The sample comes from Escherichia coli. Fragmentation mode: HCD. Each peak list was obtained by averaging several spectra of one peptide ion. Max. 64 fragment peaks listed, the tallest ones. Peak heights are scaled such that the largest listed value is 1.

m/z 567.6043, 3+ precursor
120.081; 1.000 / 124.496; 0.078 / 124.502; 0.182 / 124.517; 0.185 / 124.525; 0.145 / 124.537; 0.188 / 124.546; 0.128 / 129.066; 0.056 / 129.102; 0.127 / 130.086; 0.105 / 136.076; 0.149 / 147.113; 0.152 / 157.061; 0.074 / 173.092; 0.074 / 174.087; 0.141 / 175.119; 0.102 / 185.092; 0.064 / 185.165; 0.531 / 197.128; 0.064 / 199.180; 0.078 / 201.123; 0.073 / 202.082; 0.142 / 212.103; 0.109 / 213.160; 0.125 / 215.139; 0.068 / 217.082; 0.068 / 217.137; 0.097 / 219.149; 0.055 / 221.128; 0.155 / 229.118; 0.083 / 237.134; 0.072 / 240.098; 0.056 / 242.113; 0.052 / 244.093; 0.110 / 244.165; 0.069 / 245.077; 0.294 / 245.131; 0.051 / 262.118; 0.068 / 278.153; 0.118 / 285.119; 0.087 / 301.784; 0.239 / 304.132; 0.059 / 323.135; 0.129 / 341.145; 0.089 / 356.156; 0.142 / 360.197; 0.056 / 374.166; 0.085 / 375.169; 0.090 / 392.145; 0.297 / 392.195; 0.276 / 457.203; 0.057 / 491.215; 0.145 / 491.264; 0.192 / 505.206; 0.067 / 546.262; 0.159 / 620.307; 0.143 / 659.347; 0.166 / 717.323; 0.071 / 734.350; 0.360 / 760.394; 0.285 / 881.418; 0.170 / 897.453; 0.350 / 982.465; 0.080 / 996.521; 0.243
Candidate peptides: {"NSTAMLTTFNEVNMK": "very strong, 99%"}
PTMs: none
Elemental formula: C71H117N19O25S2
Calculated mass: 1699.7909 Da
Explained intensity: 38%
Backbone bonds with an ion: 11 of 14
From protein: Dihydrolipoyllysine-residue succinyltransferase component of 2-oxoglutarate dehydrogenase complex (sucB, P0AFG6)
Stretches of unproven order: N1-S2, T3-A4, L6-T7
Peak annotations: 120.081 (Imm-F), 734.350 (y6), 392.195 (y3), 491.264 (y4), 881.418 (y7), 147.113 (y1), 620.307 (y5), 202.082 (b2), 356.156 (b4-18), 174.087 (a2), 129.102 (y1-18), 278.153 (y2), 130.086 (y1-17), 375.169 (y3-17), 285.119 (b3-18), 374.166 (b4), 982.465 (y8), 717.323 (y6-17), 505.206 (b5), 304.132 (internal TAM), 457.203 (internal NEVN)